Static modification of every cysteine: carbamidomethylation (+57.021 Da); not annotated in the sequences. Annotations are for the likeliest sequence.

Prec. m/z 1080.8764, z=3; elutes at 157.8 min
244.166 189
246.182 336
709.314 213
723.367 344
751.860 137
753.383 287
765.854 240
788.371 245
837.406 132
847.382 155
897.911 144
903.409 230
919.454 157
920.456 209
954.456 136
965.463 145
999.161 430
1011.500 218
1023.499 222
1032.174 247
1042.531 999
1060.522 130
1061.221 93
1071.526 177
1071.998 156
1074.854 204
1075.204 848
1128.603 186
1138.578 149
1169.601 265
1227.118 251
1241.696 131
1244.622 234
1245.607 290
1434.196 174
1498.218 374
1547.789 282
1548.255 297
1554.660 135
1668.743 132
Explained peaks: y2+ at 246.182 | b11++ at 709.314 | y6+ at 753.383 | b12++ at 765.854 | b6+ at 788.371 | b13++ at 847.382 | b14++ at 897.911 | b7+ at 903.409 | b15++ at 954.456 | y8+ at 965.463 | y25+++ at 1042.531 | b17++ at 1060.522 | parent-H2O+++ at 1074.854 | parent-NH3+++ at 1075.204 | b18++ at 1138.578 | y19++ at 1169.601 | y20++ at 1227.118 | b20++ at 1244.622 | b24++ at 1498.218
Shortlist:
1. DIRCKDDEFTHLYTLIVRPDNTYEVK (prob. 0.90)
Precursor mass error: +4.7 ppm; Share of listed intensity explained: 56%; Bonds covered: 12 of 25; Organism: Mus musculus

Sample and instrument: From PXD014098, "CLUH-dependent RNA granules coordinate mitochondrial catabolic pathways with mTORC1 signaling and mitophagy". The sample analysed here came from Mus musculus. Proteins extracted in 4% SDS, acetone precipitated, reduced/alkylated, LysC/trypsin digested, SDB-RPS StageTip desalted; Easy nLC 1000 with 50 cm C18 column, 240 min gradient, Q Exactive Plus DDA top10 HCD; MaxQuant LFQ. Recorded for this sample: material: primary hepatocytes; genotype: liver-specific Cluh knockout. The proteins had been digested by trypsin. Fragmentation used: HCD.